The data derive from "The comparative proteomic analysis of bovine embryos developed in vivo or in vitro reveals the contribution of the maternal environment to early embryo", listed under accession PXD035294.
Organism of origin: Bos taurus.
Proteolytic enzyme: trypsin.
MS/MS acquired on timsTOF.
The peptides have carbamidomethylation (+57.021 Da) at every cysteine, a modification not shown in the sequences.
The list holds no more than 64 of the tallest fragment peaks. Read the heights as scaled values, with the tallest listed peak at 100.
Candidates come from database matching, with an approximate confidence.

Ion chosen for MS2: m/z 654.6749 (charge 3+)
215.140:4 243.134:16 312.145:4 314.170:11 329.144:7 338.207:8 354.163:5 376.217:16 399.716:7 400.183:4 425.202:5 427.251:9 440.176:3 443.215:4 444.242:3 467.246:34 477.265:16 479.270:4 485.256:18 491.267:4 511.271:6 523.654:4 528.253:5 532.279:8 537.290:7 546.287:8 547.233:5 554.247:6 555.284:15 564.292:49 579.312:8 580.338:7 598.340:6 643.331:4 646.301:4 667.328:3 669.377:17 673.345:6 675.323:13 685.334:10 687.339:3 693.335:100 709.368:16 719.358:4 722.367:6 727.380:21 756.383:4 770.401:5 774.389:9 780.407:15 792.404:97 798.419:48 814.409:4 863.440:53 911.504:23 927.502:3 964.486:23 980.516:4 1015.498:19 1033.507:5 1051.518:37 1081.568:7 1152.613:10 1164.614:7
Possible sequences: {"ELLELEALSTAVESTGTAK": "99%"}
Formula: C84H144N20O33
Calculated monoisotopic mass: 1961.0205 Da
Backbone bonds with an ion: 13 of 18
Taxon: Bos taurus
Annotation:
- 376.217: y4+
- 477.265: y5+ +T
- 564.292: y6+ +S
- 693.335: y7+ +E
- 792.404: y8+ +V
- 863.440: y9+ +A
- 964.486: y10+ +T
- 1051.518: y11+ +S
- 1164.614: y12+ +L
- 243.134: b2+ +EL
- 485.256: b4+ +LE
- 598.340: b5+ +L
- 727.380: b6+ +E
- 798.419: b7+ +A
- 911.504: b8+ +L
- 546.287: y6-H2O+
- 675.323: y7-H2O+
- 774.389: y8-H2O+
- 1033.507: y11-H2O+
- 338.207: b3-H2O+
- 467.246: b4-H2O+
- 709.368: b6-H2O+
- 780.407: b7-H2O+
- 980.516: b9-H2O+
- 1081.568: b10-H2O+
- 1152.613: b11-H2O+
- 215.140: a2+
- 314.170: internal LEA
- 427.251: internal LEAL